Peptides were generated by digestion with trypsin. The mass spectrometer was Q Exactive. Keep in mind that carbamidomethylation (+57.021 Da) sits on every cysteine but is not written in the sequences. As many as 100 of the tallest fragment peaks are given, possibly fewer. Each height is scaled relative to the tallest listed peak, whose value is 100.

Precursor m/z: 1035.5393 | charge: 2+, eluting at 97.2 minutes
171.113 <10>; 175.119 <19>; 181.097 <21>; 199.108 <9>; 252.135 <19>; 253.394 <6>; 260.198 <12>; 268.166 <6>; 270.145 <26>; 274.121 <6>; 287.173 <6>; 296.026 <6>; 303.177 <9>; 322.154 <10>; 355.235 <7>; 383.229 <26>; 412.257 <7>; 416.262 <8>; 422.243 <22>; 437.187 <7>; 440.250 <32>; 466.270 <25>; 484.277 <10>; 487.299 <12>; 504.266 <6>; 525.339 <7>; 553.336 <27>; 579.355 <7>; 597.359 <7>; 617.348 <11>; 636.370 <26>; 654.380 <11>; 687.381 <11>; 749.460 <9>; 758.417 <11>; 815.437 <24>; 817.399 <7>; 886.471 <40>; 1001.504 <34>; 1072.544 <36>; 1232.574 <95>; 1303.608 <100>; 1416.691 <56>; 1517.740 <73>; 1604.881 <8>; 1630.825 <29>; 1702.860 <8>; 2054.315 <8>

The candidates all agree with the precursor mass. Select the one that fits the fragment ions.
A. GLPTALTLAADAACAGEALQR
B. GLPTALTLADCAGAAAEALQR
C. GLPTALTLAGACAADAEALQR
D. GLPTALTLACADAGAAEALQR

D, which is GLPTALTLACADAGAAEALQR.

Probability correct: 99%
Assignments:
- b2+, 171.11
- y1+, 175.12
- PT-H2O internal, 181.10
- PT internal, 199.11
- PTA-H2O internal, 252.14
- b3+, 268.17
- PTA internal, 270.15
- y2+, 303.18
- LPTA internal, 383.23
- a5+, 412.26
- y3+, 416.26
- b5-H2O+, 422.24
- b5+, 440.25
- PTALT internal, 484.28
- y4+, 487.30
- a6+, 525.34
- b6+, 553.34
- PTALTL internal, 597.36
- b7-H2O+, 636.37
- b7+, 654.38
- y6+, 687.38
- b8-H2O+, 749.46
- y7+, 758.42
- y8+, 815.44
- y9+, 886.47
- y10+, 1001.50
- y11+, 1072.54
- y12+, 1232.57
- y13+, 1303.61
- y14+, 1416.69
- y15+, 1517.74
- y16+, 1630.83